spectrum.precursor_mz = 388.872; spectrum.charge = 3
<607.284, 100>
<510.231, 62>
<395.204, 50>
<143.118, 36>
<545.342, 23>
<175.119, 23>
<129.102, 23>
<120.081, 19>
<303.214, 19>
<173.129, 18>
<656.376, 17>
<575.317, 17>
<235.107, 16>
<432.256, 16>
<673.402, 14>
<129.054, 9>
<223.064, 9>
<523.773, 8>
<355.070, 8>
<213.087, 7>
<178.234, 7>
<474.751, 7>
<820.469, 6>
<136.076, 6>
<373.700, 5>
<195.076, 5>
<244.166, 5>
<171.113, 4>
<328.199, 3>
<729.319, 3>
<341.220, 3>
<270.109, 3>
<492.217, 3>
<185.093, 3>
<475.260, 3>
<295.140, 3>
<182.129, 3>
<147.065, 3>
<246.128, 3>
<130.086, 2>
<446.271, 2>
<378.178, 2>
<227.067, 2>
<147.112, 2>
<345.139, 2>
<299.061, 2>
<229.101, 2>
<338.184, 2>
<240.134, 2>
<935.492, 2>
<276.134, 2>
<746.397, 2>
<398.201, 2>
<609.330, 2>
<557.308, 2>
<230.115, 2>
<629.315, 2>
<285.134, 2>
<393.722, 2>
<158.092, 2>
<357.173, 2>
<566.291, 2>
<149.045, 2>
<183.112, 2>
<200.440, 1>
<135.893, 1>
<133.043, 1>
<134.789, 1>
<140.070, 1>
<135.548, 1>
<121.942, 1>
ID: TQDFQLEKR (very high)
Modified residues: none
Elemental formula: C50H81N15O17
Theoretical neutral mass: 1163.5935 Da
Intensity explained: 27%
Bond coverage: 7 of 8
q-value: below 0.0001
Source protein: glutamate synthase (NADH) (LOC113502498, A0A7E5WIC2)
Location: 1241-1249
Organism: Trichoplusia ni
Measured neutral mass: 1163.594 Da
Annotated peaks: [(120.081, "imm. F"), (158.092, "y1-17"), (175.119, "y1"), (213.087, "b2-17"), (230.115, "b2"), (303.214, "y2"), (328.199, "y5-18^2"), (345.139, "b3"), (432.256, "y3"), (492.217, "b4"), (523.773, "y8-17^2"), (545.342, "y4"), (656.376, "y5-17"), (673.402, "y5"), (820.469, "y6"), (935.492, "y7")]

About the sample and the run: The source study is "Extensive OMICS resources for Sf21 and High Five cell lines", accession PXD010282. Organisms in this study: Spodoptera frugiperda and Trichoplusia ni. Proteins were proteolysed with trypsin. Where isotope peaks gave a fragment's charge, it was converted to its singly charged m/z.